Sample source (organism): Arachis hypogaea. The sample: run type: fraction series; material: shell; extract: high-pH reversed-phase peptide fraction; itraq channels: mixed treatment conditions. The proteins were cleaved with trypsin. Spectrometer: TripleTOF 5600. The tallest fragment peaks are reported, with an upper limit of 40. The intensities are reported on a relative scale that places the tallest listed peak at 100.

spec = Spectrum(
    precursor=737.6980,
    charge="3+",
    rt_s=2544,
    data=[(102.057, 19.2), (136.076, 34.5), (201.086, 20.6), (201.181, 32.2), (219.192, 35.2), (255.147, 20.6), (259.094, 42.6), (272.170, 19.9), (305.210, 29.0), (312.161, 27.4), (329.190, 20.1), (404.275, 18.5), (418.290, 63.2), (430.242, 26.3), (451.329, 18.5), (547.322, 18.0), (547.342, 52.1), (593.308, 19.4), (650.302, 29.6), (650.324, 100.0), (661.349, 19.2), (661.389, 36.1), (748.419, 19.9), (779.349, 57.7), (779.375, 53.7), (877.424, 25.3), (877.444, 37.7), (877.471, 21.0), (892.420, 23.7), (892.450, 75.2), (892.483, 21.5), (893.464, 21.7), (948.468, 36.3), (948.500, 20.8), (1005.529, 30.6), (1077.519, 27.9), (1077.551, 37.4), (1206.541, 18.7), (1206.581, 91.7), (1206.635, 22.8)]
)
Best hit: [iTRAQ8plex]-LENSEAEEILEGYTGPR
Certainty: 99%
Modified residues: an iTRAQ 8-plex tag on the N-terminus
Intensity explained: 63%
Backbone bonds with an ion: 15 of 16
Precursor neutral mass: 2210.072 Da
Assigned peaks: y6 at 650.324; b8 at 1206.581; y8 at 892.450; b1 at 418.290; y7 at 779.375; b2 at 547.342; internal-EE at 259.094; b5 at 877.444; b7 at 1077.551; b3 at 661.389; Y immonium at 136.076; y9 at 1005.529; y3-NH3 at 312.161; y4 at 430.242; b6 at 948.500; internal-EA at 201.086; y2-NH3 at 255.147; y3 at 329.190; y2 at 272.170; b4 at 748.419; y5 at 593.308